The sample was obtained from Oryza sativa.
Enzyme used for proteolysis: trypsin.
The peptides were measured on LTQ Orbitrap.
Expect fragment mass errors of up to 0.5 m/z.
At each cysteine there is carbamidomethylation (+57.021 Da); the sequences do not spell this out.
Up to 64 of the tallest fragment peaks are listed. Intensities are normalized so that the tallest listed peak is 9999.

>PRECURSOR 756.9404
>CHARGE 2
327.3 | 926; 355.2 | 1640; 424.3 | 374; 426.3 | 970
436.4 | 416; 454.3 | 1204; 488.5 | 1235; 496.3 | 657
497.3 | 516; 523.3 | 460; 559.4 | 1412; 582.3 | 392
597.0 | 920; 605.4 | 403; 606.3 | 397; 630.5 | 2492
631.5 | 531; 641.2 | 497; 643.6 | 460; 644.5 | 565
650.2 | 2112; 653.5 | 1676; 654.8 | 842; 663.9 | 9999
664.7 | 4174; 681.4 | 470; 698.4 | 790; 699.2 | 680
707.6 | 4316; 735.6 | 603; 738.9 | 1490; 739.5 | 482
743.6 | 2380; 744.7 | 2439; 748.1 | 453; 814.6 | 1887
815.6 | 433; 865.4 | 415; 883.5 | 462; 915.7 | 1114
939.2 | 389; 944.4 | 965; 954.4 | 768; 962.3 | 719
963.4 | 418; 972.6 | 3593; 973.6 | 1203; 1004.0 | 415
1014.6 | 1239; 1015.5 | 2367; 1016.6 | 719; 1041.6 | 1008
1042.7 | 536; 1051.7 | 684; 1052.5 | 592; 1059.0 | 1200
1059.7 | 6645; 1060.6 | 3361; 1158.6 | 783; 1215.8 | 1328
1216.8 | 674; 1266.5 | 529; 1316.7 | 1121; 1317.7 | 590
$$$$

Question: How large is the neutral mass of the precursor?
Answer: 1511.866 Da, calculated as (m/z − 1.00728) × 2.

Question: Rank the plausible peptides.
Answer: {"VPTGVSGTALAASLLR": "very high"}

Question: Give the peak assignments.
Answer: 488.5 [y4] | 559.4 [y5] | 630.5 [y6] | 743.6 [y7] | 814.6 [y8] | 915.7 [y9] | 972.6 [y10] | 1059.7 [y11] | 1215.8 [y13] | 1316.7 [y14] | 707.6 [y15++] | 355.2 [b4] | 454.3 [b5] | 883.5 [b10] | 1041.6 [y11-H2O] | 650.2 [y14-H2O++] | 436.4 [b5-H2O] | 523.3 [b6-H2O] | 681.4 [b8-H2O] | 327.3 [a4] | 426.3 [a5] | 748.1 [p-H2O++] | 631.5 [y6 isotope] | 815.6 [y8 isotope] | 973.6 [y10 isotope] | 1060.6 [y11 isotope] | 1216.8 [y13 isotope] | 1317.7 [y14 isotope]